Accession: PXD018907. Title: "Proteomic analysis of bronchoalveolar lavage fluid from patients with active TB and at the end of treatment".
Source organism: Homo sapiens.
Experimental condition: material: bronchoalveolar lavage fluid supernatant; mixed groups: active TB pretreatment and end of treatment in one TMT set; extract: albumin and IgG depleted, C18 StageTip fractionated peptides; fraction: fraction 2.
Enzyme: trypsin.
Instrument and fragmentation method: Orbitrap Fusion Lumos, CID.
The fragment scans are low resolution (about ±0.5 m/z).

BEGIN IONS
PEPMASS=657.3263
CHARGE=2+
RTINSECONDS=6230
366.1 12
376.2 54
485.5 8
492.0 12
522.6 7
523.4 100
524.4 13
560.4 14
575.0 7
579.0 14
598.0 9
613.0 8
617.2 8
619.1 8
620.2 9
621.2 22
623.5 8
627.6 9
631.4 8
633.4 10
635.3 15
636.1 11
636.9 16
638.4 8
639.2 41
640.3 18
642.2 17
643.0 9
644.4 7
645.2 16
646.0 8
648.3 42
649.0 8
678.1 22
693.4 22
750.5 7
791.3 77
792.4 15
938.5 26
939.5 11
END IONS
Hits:
1. [Acetyl]-MNGM[Oxidation]SVLM[Oxidation]K[TMT6plex]	likely, 70%
2. [Acetyl]-M[Oxidation]NGMSVLM[Oxidation]K[TMT6plex]	unlikely, 30%
The site of the modification is ambiguous.
From protein: Isoform 3 of Xyloside xylosyltransferase 1 (XXYLT1, Q8NBI6-3)
Taxon: Homo sapiens
Observed mass: 1312.638 Da
Explained peaks for the first candidate:
  376.2 y1
  485.5 y6++
  492.0 b4
  523.4 y2
  524.4 y2 iso1
  579.0 b5
  619.1 y3-NH3
  648.3 precursor-H2O++
  678.1 b6
  791.3 b7
  792.4 b7 iso1
  938.5 b8
  939.5 b8 iso1